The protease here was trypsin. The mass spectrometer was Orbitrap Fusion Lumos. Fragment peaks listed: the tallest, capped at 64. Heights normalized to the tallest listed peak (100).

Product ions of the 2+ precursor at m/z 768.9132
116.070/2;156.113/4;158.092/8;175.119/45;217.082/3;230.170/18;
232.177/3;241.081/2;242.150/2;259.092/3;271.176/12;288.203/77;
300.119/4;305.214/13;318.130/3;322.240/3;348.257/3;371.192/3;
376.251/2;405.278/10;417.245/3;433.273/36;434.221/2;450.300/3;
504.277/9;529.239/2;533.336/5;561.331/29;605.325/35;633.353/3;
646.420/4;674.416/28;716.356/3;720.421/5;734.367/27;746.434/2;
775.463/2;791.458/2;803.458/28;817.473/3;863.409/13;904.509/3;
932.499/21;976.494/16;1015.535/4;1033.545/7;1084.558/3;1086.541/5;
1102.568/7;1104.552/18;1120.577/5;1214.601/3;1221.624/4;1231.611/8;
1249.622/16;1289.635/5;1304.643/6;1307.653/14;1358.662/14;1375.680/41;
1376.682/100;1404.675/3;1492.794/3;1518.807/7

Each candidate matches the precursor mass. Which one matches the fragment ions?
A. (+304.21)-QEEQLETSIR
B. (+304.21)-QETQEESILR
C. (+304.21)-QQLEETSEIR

Option C, (+304.21)-QQLEETSEIR. Matched fragment ions of the b and y series: 7 for A, 5 for B and 17 for C.

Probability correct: 99%
Fragment ions: 175.119 y1, 288.203 y2, 417.245 y3, 504.277 y4, 605.325 y5, 734.367 y6, 863.409 y7, 976.494 y8, 1104.552 y9, 433.273 b1, 561.331 b2, 674.416 b3, 803.458 b4, 932.499 b5, 1033.545 b6, 1120.577 b7, 1249.622 b8, 158.092 y1-NH3, 271.176 y2-NH3, 716.356 y6-H2O, 1086.541 y9-H2O, 1015.535 b6-H2O, 1102.568 b7-H2O, 1231.611 b8-H2O, 405.278 a1, 533.336 a2, 646.420 a3, 775.463 a4, 904.509 a5, 1221.624 a8, 217.082 internal SE, 241.081 internal EE-H2O, 242.150 internal QL, 259.092 internal EE, 300.119 internal ETS-H2O, 318.130 internal ETS, 371.192 internal QLE, 305.214 intact tag